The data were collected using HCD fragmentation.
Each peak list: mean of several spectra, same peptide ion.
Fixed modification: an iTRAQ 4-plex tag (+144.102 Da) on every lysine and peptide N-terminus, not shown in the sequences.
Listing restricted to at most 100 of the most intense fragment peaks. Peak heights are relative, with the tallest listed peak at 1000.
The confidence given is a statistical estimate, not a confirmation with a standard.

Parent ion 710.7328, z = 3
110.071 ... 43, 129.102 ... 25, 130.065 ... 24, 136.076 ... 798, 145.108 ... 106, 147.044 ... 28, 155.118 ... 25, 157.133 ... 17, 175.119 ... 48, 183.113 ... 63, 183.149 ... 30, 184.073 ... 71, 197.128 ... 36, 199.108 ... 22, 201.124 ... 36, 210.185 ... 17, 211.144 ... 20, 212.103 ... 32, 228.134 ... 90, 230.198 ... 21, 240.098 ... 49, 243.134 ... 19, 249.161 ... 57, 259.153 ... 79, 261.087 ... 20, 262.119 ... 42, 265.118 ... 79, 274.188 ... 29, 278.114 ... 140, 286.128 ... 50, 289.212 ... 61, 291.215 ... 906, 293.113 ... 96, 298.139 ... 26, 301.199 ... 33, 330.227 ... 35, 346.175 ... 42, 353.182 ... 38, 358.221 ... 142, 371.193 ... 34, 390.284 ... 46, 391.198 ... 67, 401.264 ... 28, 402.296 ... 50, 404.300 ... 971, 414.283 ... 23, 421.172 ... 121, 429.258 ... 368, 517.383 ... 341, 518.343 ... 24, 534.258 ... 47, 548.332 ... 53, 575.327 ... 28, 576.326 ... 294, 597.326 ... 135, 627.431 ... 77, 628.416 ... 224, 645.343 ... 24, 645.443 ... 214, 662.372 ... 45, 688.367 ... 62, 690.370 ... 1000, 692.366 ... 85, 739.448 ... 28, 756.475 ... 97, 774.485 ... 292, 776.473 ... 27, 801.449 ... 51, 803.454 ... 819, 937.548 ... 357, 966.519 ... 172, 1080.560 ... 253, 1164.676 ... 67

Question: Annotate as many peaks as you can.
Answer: y1 291.215; y2 404.300; y3 517.383; y4 645.443; y5 774.485; y6 937.548; y8 1164.676; b1 259.153; b2 358.221; b3 429.258; b4 576.326; b5 690.370; b6 803.454; b7 966.519; b8 1080.560; y1-NH3 274.188; y4-H2O 627.431; y4-NH3 628.416; y5-H2O 756.475; a2 330.227; a3 401.264; a4 548.332; a5 662.372; internal NL 228.134; internal FN 262.119; internal YE-CO 265.118; internal YN 278.114; internal YE 293.113; internal EQI-H2O 353.182; internal EQI 371.193; internal NLY 391.198; internal YEQ 421.172; internal IYEQ 534.258; imm(Y) 136.076; tag ion 145.108

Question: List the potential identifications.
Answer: NVAFNLYNIYEQIIK
Chance of being right: 0.99

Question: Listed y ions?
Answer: y1, y2, y3, y4, y5, y6 and y8.

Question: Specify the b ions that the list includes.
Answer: b1, b2, b3, b4, b5, b6, b7 and b8.

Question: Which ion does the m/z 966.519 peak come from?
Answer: Assignment for m/z 966.519: b7, i.e. the first 7 residues (NVAFNLY), charge 1+.